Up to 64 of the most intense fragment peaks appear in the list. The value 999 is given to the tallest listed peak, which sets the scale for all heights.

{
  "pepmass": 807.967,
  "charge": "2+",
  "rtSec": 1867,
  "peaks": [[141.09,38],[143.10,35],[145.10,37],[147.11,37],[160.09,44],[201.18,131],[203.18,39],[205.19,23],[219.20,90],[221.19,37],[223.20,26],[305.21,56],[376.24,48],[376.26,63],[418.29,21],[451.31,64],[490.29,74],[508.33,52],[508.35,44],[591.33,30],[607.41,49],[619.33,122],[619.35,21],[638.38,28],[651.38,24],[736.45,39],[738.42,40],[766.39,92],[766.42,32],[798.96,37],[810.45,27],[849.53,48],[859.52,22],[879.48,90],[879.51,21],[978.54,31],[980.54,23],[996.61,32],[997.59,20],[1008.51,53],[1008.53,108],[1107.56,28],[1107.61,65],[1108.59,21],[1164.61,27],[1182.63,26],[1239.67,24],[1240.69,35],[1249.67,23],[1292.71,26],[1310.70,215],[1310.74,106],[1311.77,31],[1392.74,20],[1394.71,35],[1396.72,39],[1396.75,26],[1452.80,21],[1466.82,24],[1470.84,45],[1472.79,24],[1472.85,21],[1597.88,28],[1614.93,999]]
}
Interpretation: (itraq8)-ANEFLEVGK(itraq8)
How sure: 99%
Not ruled out: n/a
Modifications: an iTRAQ 8-plex tag on the N-terminus and an iTRAQ 8-plex tag on K9
Calculated monoisotopic mass: 1613.9238 Da
Explained intensity: 54%
Cleavages seen: 8 of 8
Protein: Eukaryotic translation initiation factor 3 subunit A (Eif3a, P23116)
Residues: 15-23
Taxon: Mus musculus
Assigned peaks: [(305.21, "cleaved tag"), (376.26, "b1"), (451.31, "y1"), (490.29, "b2"), (508.35, "y2"), (591.33, "a3"), (607.41, "y3"), (619.33, "b3"), (736.45, "y4"), (766.39, "b4"), (798.96, "p-H2O^2+"), (849.53, "y5"), (879.48, "b5"), (996.61, "y6"), (1008.53, "b6"), (1107.61, "b7"), (1164.61, "b8"), (1239.67, "y8"), (1614.93, "p")]

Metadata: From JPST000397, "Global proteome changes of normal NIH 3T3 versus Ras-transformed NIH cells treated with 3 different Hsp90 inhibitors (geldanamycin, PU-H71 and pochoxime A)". The sample is from Mus musculus. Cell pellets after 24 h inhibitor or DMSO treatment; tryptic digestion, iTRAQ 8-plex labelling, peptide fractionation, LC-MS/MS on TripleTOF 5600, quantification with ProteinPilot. enzyme=trypsin. Data acquired on TripleTOF 5600.